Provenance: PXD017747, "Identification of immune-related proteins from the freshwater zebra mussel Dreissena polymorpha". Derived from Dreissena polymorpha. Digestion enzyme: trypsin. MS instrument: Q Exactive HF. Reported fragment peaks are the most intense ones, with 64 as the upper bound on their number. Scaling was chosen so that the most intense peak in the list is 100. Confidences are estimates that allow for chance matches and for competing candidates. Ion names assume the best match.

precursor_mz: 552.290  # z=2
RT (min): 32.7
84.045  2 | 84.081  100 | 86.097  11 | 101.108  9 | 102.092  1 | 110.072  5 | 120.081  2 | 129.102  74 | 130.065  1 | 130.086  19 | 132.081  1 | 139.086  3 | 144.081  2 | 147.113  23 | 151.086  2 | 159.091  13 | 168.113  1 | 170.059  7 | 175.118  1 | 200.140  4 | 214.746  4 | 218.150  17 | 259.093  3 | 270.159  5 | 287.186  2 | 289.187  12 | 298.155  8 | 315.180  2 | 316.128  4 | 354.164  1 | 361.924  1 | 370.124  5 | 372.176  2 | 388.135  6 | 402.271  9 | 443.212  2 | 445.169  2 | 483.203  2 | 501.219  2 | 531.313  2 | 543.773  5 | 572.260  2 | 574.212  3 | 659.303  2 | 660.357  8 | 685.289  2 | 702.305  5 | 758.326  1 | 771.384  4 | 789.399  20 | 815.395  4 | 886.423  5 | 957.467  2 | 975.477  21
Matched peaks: 147.113 is y1 +K, 218.150 is y2 +A, 289.187 is y3 +A, 402.271 is y4 +L, 531.313 is y5 +E, 660.357 is y6 +E, 789.399 is y7 +E, 975.477 is y8 +W, 315.180 is b2 +KW, 702.305 is b5 +EEE, 815.395 is b6 +L, 886.423 is b7 +A, 957.467 is b8 +A, 129.102 is y1-18, 130.086 is y1-17, 200.140 is y2-18, 771.384 is y7-18, 298.155 is b2-17, 685.289 is b5-17, 101.108 is a1, 287.186 is a2, 543.773 is p-17^2, 259.093 is int EE, 316.128 is int WE, 354.164 is int EEL-18, 370.124 is int EEE-18, 372.176 is int EEL, 388.135 is int EEE, 443.212 is int EELA, 445.169 is int WEE, 501.219 is int EEEL, 574.212 is int WEEE, 84.045 is imm E-18, 84.081 is imm K-17, 86.097 is imm L/I, 159.091 is imm W
Sequence: KWEEELAAK (confidence 0.99)
Chemical formula: C50H78N12O16
Theoretical neutral mass: 1102.5659 Da
Matched intensity: 90%
Bond coverage: 8 of 8
Protein match: Arginine kinase (DPMN_045310, A0A9D4I1A3)
Residues: 756-764
Species: Dreissena polymorpha
Precursor neutral mass: 1102.565 Da
Order taken from the database: none